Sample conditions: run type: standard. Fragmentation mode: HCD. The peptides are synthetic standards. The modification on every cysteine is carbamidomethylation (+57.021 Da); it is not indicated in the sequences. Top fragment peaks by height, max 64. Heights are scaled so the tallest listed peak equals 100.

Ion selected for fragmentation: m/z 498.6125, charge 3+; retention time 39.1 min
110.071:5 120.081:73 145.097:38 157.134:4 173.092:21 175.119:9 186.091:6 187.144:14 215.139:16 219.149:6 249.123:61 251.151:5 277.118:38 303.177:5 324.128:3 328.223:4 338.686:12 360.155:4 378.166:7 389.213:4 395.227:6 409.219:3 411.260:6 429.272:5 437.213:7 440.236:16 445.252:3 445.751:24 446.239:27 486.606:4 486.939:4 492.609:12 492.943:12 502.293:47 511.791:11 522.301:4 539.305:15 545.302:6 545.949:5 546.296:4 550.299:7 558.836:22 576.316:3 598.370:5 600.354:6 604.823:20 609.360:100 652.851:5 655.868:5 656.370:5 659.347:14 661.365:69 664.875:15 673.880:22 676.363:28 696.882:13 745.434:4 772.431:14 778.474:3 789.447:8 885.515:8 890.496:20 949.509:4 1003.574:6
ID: FETLITIHVHQR
Reliability: 99%
Modified residues: none
Chemical formula: C68H108N20O18
Precursor mass error: +0.4 ppm
Explained intensity: 64%
Cleavages seen: 11 of 11
Neutral mass: 1492.816 Da
Residues whose order the peaks leave open: none
Matched peaks: y1 175.119; y2 303.177; y3 440.236; y4 539.305; y5 676.363; y5++ 338.686; y6 789.447; y6++ 395.227; y7 890.496; y7++ 445.751; y8 1003.574; y8++ 502.293; y9++ 558.836; y10++ 609.360; y11++ 673.880; b2 277.118; b3 378.166; y10-H2O++ 600.354; y11-H2O++ 664.875; b3-H2O 360.155; a2 249.123; p-H2O+++ 492.609; int. TL-CO 187.144; int. TL 215.139; int. IH 251.151; int. TLI 328.223; int. TLIT 429.272; imm(H) 110.071; imm(F) 120.081; p-H2O+++ isotope 492.943